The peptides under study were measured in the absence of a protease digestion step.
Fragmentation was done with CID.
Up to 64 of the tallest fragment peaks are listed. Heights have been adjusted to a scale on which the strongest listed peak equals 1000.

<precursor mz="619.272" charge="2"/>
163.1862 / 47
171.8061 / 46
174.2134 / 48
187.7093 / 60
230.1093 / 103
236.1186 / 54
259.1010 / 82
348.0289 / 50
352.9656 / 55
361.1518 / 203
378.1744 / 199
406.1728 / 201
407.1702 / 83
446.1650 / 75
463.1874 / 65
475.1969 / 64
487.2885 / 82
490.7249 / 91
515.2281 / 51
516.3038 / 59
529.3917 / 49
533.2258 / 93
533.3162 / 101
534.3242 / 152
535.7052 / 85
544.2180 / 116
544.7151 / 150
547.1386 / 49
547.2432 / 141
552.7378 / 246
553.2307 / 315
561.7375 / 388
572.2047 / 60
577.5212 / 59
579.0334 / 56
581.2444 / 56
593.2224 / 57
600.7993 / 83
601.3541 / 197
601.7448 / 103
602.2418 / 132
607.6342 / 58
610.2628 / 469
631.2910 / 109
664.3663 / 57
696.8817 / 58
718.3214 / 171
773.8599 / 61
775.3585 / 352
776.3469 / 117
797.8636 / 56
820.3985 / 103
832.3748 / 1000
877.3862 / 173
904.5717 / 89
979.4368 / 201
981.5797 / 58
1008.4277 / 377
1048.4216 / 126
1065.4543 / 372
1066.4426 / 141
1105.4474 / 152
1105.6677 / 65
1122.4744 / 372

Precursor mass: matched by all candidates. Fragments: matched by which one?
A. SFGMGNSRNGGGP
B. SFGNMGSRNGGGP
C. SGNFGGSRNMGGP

(C)
b and y ions that find a matching peak: 6 for A, 8 for B and 18 for C.

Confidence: near certain, 99%
Peak assignments: 230.1093 = y3, 259.1010 = b3, 361.1518 = y4, 378.1744 = a4, 406.1728 = b4, 446.1650 = b5-17, 463.1874 = b5, 475.1969 = y5, 533.2258 = b11^2, 547.2432 = y11^2, 552.7378 = b12-18^2, 553.2307 = b12-17^2, 561.7375 = b12^2, 610.2628 = p-18^2, 631.2910 = y6, 718.3214 = y7, 775.3585 = y8, 832.3748 = y9, 877.3862 = b9, 979.4368 = y10, 1008.4277 = b10, 1048.4216 = b11-17, 1065.4543 = b11, 1105.4474 = b12-17, 1122.4744 = b12